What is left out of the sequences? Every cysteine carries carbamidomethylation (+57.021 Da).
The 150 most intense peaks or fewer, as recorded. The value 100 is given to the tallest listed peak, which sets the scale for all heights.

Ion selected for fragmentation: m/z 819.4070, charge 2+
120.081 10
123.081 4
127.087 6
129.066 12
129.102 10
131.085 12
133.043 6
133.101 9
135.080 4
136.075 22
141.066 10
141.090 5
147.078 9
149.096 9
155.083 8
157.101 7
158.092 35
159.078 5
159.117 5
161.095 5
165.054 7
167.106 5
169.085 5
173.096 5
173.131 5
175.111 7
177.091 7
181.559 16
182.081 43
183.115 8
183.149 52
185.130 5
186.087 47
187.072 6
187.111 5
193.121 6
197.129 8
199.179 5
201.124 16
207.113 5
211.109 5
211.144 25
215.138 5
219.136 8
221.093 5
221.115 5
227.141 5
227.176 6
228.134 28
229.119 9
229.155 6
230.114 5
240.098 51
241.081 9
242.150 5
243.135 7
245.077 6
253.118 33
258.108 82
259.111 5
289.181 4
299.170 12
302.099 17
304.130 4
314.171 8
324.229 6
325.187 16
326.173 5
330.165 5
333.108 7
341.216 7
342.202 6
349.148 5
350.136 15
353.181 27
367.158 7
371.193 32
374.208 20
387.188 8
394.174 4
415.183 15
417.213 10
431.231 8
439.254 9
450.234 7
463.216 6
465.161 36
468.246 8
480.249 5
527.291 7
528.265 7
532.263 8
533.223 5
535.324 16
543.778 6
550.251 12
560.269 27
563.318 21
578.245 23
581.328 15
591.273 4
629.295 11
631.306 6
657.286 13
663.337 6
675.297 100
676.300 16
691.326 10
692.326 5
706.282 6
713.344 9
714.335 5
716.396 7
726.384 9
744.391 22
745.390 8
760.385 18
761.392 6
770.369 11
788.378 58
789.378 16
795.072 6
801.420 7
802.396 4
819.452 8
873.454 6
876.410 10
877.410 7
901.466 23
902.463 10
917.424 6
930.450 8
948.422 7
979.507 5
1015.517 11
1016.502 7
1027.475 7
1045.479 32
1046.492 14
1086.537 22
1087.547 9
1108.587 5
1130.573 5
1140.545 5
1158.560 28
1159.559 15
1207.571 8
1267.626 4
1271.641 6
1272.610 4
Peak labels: 182.081 y1, 253.118 y2, 367.158 y3, 480.249 y4, 1267.626 y11, 258.108 b2, 371.193 b3, 468.246 b4, 581.328 b5, 744.391 b6, 801.420 b7, 930.450 b8, 1045.479 b9, 1158.560 b10, 1271.641 b11, 349.148 y3-H2O, 350.136 y3-NH3, 463.216 y4-NH3, 691.326 y6-NH3, 876.410 y8-H2O, 240.098 b2-H2O, 241.081 b2-NH3, 353.181 b3-H2O, 450.234 b4-H2O, 563.318 b5-H2O, 726.384 b6-H2O, 1027.475 b9-H2O, 1140.545 b10-H2O, 230.114 a2, 716.396 a6, 902.463 a8, 1130.573 a10, 299.170 internal INA, 302.099 internal GED, 324.229 internal LPI, 341.216 internal IIN, 342.202 internal DII, 374.208 internal PIY, 415.183 internal GEDI, 431.231 internal PIYG, 465.161 internal YGED, 560.269 internal PIYGE, 675.297 internal PIYGED, 136.075 imm. Y, 259.111 b2 isotope, 676.300 internal PIYGED isotope, 692.326 y6-NH3 isotope, 745.390 b6 isotope, 877.410 y8-H2O isotope, 1159.559 b10 isotope
Sequence: EQLPIYGEDIINAY - 99%
Mods: none
Theoretical neutral mass: 1636.7985 Da
Intensity explained: 47%
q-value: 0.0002
Organism: Homo sapiens
Precursor neutral mass: 1636.799 Da
Order not fixed by the main ion series: E1-Q2

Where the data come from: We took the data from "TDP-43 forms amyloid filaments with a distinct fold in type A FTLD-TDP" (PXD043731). Sample origin: Homo sapiens. Protease: chymotrypsin. MS instrument: Orbitrap Eclipse | fragmentation: HCD.